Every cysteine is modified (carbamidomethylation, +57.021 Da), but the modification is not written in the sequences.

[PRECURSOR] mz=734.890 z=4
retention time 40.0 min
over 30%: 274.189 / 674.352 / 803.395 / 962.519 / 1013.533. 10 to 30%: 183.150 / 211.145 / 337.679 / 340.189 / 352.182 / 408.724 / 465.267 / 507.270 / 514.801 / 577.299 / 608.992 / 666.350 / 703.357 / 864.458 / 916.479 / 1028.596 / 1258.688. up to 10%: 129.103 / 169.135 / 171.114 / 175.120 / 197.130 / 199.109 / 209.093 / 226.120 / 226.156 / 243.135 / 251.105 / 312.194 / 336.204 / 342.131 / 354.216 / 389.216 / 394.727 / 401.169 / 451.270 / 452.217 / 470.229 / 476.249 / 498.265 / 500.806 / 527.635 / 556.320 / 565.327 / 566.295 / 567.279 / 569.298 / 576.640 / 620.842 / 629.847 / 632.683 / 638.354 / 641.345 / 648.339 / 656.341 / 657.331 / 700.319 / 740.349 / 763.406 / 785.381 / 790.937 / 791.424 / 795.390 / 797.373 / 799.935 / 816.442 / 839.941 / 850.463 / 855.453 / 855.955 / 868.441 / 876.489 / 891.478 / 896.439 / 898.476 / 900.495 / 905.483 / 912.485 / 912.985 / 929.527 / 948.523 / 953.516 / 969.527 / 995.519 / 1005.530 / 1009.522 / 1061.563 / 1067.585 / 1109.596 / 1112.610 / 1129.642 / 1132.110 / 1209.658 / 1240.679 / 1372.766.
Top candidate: KPQPDHILVTEPKDEPVPLEPTSDVR (0.99)
Modifications: none
Elemental formula: C130H210N34O43
Calculated monoisotopic mass: 2935.5291 Da
Explained intensity: 89%
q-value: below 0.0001
Observed mass: 2935.531 Da
Order taken from the database: K1-P2, P12-D14
Assigned peaks: y6 at 674.352, y9 at 1013.533, y2 at 274.189, y7 at 803.395, b17++ at 962.519, internal PL-CO at 183.150, internal PL at 211.145, internal PLE at 340.189, b15++ at 864.458, b8++ at 465.267, b11 at 1258.688, internal PKDEPV at 666.350, y9++ at 507.270, b7++ at 408.724, b6 at 703.357, y6++ at 337.679, y8 at 916.479, b6++ at 352.182, b16+++ at 608.992, y5 at 577.299, b9 at 1028.596, b9++ at 514.801, b7 at 816.442, b2 at 226.156, y4 at 476.249, b11++ at 629.847, b8 at 929.527, internal PTSD at 401.169, b16++ at 912.985, b14++ at 799.935, b5 at 566.295, internal PKDEP at 567.279, b11-H2O++ at 620.842, y1 at 175.120, internal EPKD at 470.229, b10-H2O++ at 556.320, b17-H2O++ at 953.516, y7-H2O at 785.381, b3 at 354.216, b15+++ at 576.640, b10++ at 565.327, internal PV-CO at 169.135, b10 at 1129.642, b11-H2O at 1240.679, y9-H2O at 995.519, y8-H2O at 898.476, b15-H2O++ isotope at 855.955, b20++ at 1132.110, b14-H2O++ at 790.937, y11 at 1209.658, b19++ at 1067.585, b4 at 451.270, internal PV at 197.130, y15++ at 839.941, y6-NH3 at 657.331, b15-H2O++ at 855.453, b3-H2O at 336.204, y6-H2O at 656.341, y3 at 389.216, internal DEP at 342.131, internal PT at 199.109, internal PQ at 226.120, y10 at 1112.610, internal PT-CO at 171.114, y9-H2O++ at 498.265, internal LE at 243.135

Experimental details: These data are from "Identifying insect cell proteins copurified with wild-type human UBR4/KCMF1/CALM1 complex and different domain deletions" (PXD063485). Source organism: Trichoplusia ni. The digestion used trypsin. Instrument used: Orbitrap Exploris 480. Fragmentation used: HCD.